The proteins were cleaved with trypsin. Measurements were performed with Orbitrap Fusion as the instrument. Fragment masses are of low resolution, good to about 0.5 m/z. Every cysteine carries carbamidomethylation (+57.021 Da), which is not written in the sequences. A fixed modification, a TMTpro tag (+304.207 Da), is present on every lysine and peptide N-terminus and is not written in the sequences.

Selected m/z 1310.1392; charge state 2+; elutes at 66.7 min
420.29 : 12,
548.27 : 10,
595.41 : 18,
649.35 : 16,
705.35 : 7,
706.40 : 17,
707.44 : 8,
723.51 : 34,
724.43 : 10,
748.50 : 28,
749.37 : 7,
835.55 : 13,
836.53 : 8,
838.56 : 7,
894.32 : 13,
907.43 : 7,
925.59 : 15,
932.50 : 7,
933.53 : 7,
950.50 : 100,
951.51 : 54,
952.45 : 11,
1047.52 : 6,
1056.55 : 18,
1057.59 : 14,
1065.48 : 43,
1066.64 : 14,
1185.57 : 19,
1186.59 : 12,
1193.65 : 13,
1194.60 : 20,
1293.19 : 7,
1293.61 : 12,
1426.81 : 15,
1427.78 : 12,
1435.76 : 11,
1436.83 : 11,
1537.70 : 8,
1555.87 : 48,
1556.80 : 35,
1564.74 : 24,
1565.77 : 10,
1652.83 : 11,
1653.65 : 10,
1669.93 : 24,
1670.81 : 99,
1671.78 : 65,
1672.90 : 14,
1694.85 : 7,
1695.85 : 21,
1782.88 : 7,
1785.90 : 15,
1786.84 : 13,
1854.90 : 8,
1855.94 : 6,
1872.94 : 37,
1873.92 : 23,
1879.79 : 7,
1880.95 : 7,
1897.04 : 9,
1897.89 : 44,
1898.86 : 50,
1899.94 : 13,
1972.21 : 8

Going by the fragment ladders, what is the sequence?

At charge 2+, a precursor m/z of 1310.1392 gives a neutral mass of 2618.264 Da.

The y-ion series, read from the C-terminus, with a start of 19.018 (water plus a proton):
y(n) 595.41: +576.39 = unidentified residues
y(n) 723.51: +128.10 = Q
y(n) 838.56: +115.05 = D
y(n) 925.59: +87.03 = S
y(n) 1056.55: +130.96 = M
y(n) 1185.57: +129.02 = E
y(n) 1426.81: +241.24 = a gap that may be L/I + Q (this step gives no order)
y(n) 1555.87: +129.06 = E
y(n) 1669.93: +114.06 = N
Remaining mass between the last y ion and MH+: 949.34 = unidentified residues

b-ion ladder, read starting at the N-terminus, from a single proton (1.007):
b1 420.29: +419.28 = D with the terminal +304.21
b2 548.27: +127.98 = Q
b3 649.35: +101.08 = T
b4 748.50: +99.15 = V
b5 835.55: +87.05 = S
b6 950.50: +114.95 = D
b8 1193.65: +243.15 = a gap that may be D + Q, or E + N, or G + W, or R + S (this step gives no order)
b(n) 1694.85: +501.20 = unidentified residues
b(n) 1897.04: +202.19 = a gap that may be A + M, or D + S, or T + T (this step gives no order)

Sequence with mass gaps: DQTVSDNE<241.24>EMSDQ<576.39>.

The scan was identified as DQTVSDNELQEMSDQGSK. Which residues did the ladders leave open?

241.24 Da is LQ, whose residues add up to 241.143.
576.39 Da is GSK(tmtpro), whose residues add up to 576.356.
Whole peptide: calculated 2618.263 Da, measured 2618.264.

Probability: 0.99
Explained peaks: 595.41 -> y3, 723.51 -> y4, 838.56 -> y5, 925.59 -> y6, 1056.55 -> y7, 1185.57 -> y8, 1426.81 -> y10, 1555.87 -> y11, 1669.93 -> y12, 420.29 -> b1, 548.27 -> b2, 649.35 -> b3, 748.50 -> b4, 835.55 -> b5, 950.50 -> b6, 1193.65 -> b8, 1694.85 -> b12, 1897.04 -> b14, 706.40 -> y4-NH3, 907.43 -> y6-H2O, 1537.70 -> y11-H2O, 1652.83 -> y12-NH3, 1854.90 -> y14-NH3, 932.50 -> b6-H2O, 933.53 -> b6-NH3, 1047.52 -> b7-NH3, 1879.79 -> b14-NH3, 707.44 -> y4-NH3 isotope, 724.43 -> y4 isotope, 749.37 -> b4 isotope, 836.53 -> b5 isotope, 951.51 -> b6 isotope, 1057.59 -> y7 isotope, 1186.59 -> y8 isotope, 1427.78 -> y10 isotope, 1556.80 -> y11 isotope, 1653.65 -> y12-NH3 isotope, 1855.94 -> y14-NH3 isotope, 1880.95 -> b14-NH3 isotope